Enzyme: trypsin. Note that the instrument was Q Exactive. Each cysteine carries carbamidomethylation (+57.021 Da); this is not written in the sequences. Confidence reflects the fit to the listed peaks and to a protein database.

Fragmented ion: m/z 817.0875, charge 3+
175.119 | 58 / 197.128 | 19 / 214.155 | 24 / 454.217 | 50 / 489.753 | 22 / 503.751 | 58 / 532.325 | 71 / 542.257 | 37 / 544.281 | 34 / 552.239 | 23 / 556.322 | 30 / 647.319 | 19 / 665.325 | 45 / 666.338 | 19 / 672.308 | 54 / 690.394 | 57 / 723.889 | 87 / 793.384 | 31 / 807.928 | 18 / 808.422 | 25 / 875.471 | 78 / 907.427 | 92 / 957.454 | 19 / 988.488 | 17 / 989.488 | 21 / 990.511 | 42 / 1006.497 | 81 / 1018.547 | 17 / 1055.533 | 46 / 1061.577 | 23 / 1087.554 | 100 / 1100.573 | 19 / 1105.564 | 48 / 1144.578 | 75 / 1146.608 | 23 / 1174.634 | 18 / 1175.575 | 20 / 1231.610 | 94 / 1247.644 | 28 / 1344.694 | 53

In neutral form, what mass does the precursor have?
The neutral mass is 2448.241 Da, from (m/z − 1.00728) × 3.

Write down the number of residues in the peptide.
The peptide is 24 residues long.

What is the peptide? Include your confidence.
EGHDLIGANVVLSGPDGQGTPFIR 0.99

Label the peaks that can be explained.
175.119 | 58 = y1 / 197.128 | 19 = unassigned / 214.155 | 24 = unassigned / 454.217 | 50 = b9++ / 489.753 | 22 = unassigned / 503.751 | 58 = b10++ / 532.325 | 71 = y4 / 542.257 | 37 = unassigned / 544.281 | 34 = y10++ / 552.239 | 23 = b5 / 556.322 | 30 = unassigned / 647.319 | 19 = b6-H2O / 665.325 | 45 = b6 / 666.338 | 19 = unassigned / 672.308 | 54 = unassigned / 690.394 | 57 = y6 / 723.889 | 87 = unassigned / 793.384 | 31 = b8 / 807.928 | 18 = unassigned / 808.422 | 25 = unassigned / 875.471 | 78 = y8 / 907.427 | 92 = b9 / 957.454 | 19 = unassigned / 988.488 | 17 = b10-H2O / 989.488 | 21 = b10-H2O isotope / 990.511 | 42 = unassigned / 1006.497 | 81 = b10 / 1018.547 | 17 = unassigned / 1055.533 | 46 = unassigned / 1061.577 | 23 = unassigned / 1087.554 | 100 = y10 / 1100.573 | 19 = unassigned / 1105.564 | 48 = b11 / 1144.578 | 75 = y11 / 1146.608 | 23 = unassigned / 1174.634 | 18 = unassigned / 1175.575 | 20 = unassigned / 1231.610 | 94 = y12 / 1247.644 | 28 = unassigned / 1344.694 | 53 = y13

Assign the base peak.
The identity of the m/z 1087.554 peak is y10: the last 10 residues (PDGQGTPFIR), charge 1+.

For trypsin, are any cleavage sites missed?
Count: 0.